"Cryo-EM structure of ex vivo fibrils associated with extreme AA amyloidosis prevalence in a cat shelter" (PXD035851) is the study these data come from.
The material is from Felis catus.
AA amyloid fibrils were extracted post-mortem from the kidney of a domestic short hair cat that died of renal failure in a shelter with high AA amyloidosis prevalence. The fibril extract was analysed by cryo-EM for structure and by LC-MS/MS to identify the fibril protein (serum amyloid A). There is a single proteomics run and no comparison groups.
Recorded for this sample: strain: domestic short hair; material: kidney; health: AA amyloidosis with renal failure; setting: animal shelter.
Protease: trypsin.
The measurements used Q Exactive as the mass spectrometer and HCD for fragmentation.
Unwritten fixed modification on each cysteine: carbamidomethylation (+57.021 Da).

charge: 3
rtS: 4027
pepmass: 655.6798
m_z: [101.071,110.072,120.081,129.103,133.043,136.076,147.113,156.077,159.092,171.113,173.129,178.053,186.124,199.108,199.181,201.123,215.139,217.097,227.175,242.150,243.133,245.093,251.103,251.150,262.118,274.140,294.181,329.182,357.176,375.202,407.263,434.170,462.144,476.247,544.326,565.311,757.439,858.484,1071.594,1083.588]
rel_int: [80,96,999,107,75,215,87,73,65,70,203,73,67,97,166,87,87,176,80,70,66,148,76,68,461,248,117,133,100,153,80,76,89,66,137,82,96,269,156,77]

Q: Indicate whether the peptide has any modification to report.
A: No, there is none to report.

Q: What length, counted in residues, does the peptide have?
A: It has 16 residues.

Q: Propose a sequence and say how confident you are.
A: FNLQDYLNVTNVHLFK (confidence 0.99)

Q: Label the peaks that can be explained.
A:
101.071 imm Q
110.072 imm H
120.081 imm F
129.103 y1-H2O
136.076 imm Y
147.113 y1
173.129 VT-CO internal
201.123 VT internal
242.150 LQ internal
245.093 b2-NH3
251.150 HL internal
262.118 b2
294.181 y2
357.176 LQD internal
375.202 b3
407.263 y3
544.326 y4
757.439 y6
858.484 y7
1071.594 y9

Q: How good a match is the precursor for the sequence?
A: Referenced to the computed m/z of 655.6791, the error is +1.0 ppm.

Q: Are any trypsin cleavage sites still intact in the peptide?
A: Missed sites: 0.